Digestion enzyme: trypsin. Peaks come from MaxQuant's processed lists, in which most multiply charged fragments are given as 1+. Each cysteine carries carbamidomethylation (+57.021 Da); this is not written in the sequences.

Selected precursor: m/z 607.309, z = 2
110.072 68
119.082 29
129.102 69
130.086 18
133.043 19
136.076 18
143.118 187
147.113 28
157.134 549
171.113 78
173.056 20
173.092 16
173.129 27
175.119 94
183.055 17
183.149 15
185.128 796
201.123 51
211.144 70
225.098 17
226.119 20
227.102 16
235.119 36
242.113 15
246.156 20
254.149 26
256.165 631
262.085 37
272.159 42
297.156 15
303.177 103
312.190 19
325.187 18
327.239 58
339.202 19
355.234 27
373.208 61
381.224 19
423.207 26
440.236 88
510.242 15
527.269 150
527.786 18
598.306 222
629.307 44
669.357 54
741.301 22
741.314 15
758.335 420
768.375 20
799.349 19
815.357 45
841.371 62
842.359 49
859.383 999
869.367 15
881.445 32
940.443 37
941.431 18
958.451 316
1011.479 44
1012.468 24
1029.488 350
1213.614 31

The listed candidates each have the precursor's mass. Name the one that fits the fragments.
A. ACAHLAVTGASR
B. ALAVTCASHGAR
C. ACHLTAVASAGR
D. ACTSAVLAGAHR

The answer is B, ALAVTCASHGAR. Compare the matched b and y ions: 2 for A, 13 for B, 2 for C and 2 for D.

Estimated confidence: 99%
Fragment assignments:
mz,ion
175.119,y(1)
246.156,y(2)
303.177,y(3)
440.236,y(4)
527.269,y(5)
598.306,y(6)
758.335,y(7)
859.383,y(8)
958.451,y(9)
1029.488,y(10)
185.128,b(2)
256.165,b(3)
355.234,b(4)
423.207,y(4)-NH3
510.242,y(5)-NH3
741.314,y(7)-NH3
841.371,y(8)-H2O
842.359,y(8)-NH3
940.443,y(9)-H2O
941.431,y(9)-NH3
1011.479,y(10)-H2O
1012.468,y(10)-NH3
157.134,a(2)
327.239,a(4)
1213.614,p
143.118,internal AV-CO
171.113,internal AV
173.129,internal VT-CO
201.123,internal VT
225.098,internal SH
254.149,internal AVT-H2O
262.085,internal TC
272.159,internal AVT
110.072,imm H
133.043,imm C(cam)